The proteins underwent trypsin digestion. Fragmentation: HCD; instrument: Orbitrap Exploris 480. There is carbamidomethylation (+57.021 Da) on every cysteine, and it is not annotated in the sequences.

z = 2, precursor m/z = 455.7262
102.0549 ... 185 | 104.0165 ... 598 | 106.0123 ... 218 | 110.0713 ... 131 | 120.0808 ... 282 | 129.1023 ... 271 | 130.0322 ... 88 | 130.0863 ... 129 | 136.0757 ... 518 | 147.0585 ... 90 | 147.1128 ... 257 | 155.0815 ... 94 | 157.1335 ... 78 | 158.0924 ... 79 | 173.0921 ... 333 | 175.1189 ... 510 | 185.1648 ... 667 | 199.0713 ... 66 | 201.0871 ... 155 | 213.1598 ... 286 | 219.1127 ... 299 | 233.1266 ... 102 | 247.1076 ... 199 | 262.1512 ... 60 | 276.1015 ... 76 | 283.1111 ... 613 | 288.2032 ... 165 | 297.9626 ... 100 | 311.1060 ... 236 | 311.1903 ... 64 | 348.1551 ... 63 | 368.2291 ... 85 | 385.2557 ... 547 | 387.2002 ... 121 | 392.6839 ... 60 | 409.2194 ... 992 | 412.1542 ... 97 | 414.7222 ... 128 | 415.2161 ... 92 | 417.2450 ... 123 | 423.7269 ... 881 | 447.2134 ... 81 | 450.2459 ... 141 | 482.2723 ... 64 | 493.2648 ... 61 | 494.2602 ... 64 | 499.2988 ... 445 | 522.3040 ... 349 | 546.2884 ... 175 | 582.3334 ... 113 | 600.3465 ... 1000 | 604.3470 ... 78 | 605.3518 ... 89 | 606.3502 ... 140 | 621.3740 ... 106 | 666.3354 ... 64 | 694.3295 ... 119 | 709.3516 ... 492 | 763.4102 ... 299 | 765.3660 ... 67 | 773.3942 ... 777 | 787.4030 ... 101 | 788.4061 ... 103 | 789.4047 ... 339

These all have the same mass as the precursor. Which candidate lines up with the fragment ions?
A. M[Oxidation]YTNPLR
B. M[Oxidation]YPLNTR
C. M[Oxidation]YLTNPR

Answer: A (M[Oxidation]YTNPLR). How many b and y ions match? 8 for A, 4 for B and 4 for C.

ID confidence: 0.99
Peak identities: {"immonium Y": 136.08, "y1-NH3": 158.09, "y1": 175.12, "b2-CH4SO": 247.11, "a2": 283.11, "y2": 288.20, "b2": 311.11, "b3-CH4SO": 348.16, "y3-NH3": 368.23, "y3": 385.26, "b3": 412.15, "precursor-CH4SO++": 423.73, "precursor-NH3++": 447.21, "y4-NH3": 482.27, "y4": 499.30, "y5-H2O": 582.33, "y5": 600.35, "y6": 763.41}